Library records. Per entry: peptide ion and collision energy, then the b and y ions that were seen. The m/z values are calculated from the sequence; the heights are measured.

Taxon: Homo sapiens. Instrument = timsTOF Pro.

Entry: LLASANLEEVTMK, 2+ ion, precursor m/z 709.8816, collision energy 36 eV
227.175 58 b(2)
278.153 32 y(2)
298.213 20 b(3)
379.201 21 y(3)
385.245 35 b(4)
456.282 29 b(5)
478.269 42 y(4)
570.325 37 b(6)
607.312 40 y(5)
683.409 15 b(7)
736.355 100 y(6)
812.451 21 b(8)
849.439 68 y(7)
941.494 10 b(9)
963.482 72 y(8)
1034.519 38 y(9)
1121.551 75 y(10)
1192.588 35 y(11)
1305.672 17 y(12)

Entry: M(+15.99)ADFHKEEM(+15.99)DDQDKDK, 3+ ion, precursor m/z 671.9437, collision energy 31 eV
262.140 73 y(2)
334.107 60 b(3)
390.235 12 y(3)
481.175 61 b(4)
505.262 12 y(4)
570.230 72 y(9)^2
618.234 28 b(5)
633.320 12 y(5)
633.742 12 b(10)^2
691.255 66 b(11)^2
698.798 76 y(11)^2
746.329 88 b(6)
767.328 62 y(12)^2
840.862 48 y(13)^2
863.374 44 y(7)
875.372 28 b(7)
876.846 67 b(14)^2
898.376 100 y(14)^2
934.359 61 b(15)^2
1139.452 62 y(9)

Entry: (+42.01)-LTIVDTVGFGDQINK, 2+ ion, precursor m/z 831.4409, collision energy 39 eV
257.150 44 b(2)
261.156 45 y(2)
370.234 80 b(3)
374.240 59 y(3)
469.302 40 b(4)
502.298 51 y(4)
584.329 63 b(5)
617.325 22 y(5)
674.347 75 y(6)
685.377 100 b(6)
821.415 33 y(7)
841.467 38 b(8)
878.437 82 y(8)
977.505 56 y(9)
1078.553 26 y(10)
1160.583 43 b(11)
1193.580 44 y(11)
1288.642 21 b(12)
1292.648 27 y(12)

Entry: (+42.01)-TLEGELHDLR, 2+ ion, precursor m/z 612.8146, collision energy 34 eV
257.150 19 b(2)
288.203 69 y(2)
386.192 44 b(3)
403.230 28 y(3)
443.214 25 b(4)
540.289 100 y(4)
572.256 34 b(5)
653.373 37 y(5)
685.340 10 b(6)
782.416 30 y(6)
822.399 23 b(7)
839.437 97 y(7)
937.426 21 b(8)
968.480 90 y(8)
1081.564 40 y(9)

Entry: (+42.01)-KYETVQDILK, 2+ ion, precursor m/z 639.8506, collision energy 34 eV
260.197 50 y(2)
334.176 21 b(2)
373.281 45 y(3)
463.219 27 b(3)
488.308 29 y(4)
564.266 5 b(4)
616.366 35 y(5)
663.335 21 b(5)
715.435 38 y(6)
791.393 23 b(6)
816.483 27 y(7)
906.420 40 b(7)
945.525 100 y(8)
1019.504 21 b(8)
1108.589 27 y(9)
1132.589 15 b(9)

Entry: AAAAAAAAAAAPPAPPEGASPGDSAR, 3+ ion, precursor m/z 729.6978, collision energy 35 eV
285.156 65 b(4)
333.188 67 y(3)
356.193 45 b(5)
427.230 62 b(6)
498.267 39 b(7)
505.237 30 y(5)
522.241 47 y(11)^2
569.304 26 b(8)
570.768 100 y(12)^2
602.289 28 y(6)
640.341 37 b(9)
689.321 32 y(7)
703.339 72 y(15)^2
711.378 33 b(10)
760.358 43 y(8)
782.416 54 b(11)
879.468 30 b(12)
946.422 20 y(10)
1043.475 46 y(11)

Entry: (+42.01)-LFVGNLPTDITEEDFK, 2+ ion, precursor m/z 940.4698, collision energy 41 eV
303.170 100 b(2)
402.239 29 b(3)
459.260 20 b(4)
538.251 35 y(4)
573.303 64 b(5)
667.293 18 y(5)
686.387 71 b(6)
768.341 53 y(6)
783.440 12 b(7)
881.425 23 y(7)
884.488 20 b(8)
996.452 24 y(8)
999.515 15 b(9)
1194.552 35 y(10)
1213.646 6 b(11)
1307.637 38 y(11)
1478.701 6 y(13)

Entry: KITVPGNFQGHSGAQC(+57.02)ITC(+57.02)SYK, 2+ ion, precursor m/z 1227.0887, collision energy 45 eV
442.302 95 b(4)
658.286 100 y(5)
710.420 51 b(7)
857.488 14 b(8)
1042.568 14 b(10)
1059.460 13 y(8)

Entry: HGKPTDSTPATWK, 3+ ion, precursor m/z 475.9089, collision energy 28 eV
301.668 26 y(5)^2
318.659 26 b(6)^2
323.183 29 b(3)
333.192 20 y(2)
362.175 18 b(7)^2
412.698 22 b(8)^2
420.235 10 b(4)
434.240 31 y(3)
461.225 17 b(9)^2
496.743 21 b(10)^2
503.746 13 y(9)^2
505.277 20 y(4)
521.283 8 b(5)
547.267 30 b(11)^2
552.272 20 y(10)^2
602.330 100 y(5)
636.310 17 b(6)
703.377 14 y(6)
723.342 17 b(7)
790.409 24 y(7)
824.390 23 b(8)
905.436 3 y(8)
921.442 18 b(9)
992.480 24 b(10)
1006.484 4 y(9)
1093.527 12 b(11)
1103.537 7 y(10)

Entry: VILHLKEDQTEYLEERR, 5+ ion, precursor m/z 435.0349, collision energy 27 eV
331.220 40 y(2)
351.698 83 y(5)^2
433.230 100 y(6)^2
460.263 43 y(3)
463.303 46 b(4)
497.751 94 y(7)^2
548.275 89 y(8)^2
576.387 80 b(5)
589.305 15 y(4)
612.304 91 y(9)^2
702.389 62 y(5)
734.339 31 y(11)^2
854.929 56 y(13)^2
948.551 83 b(8)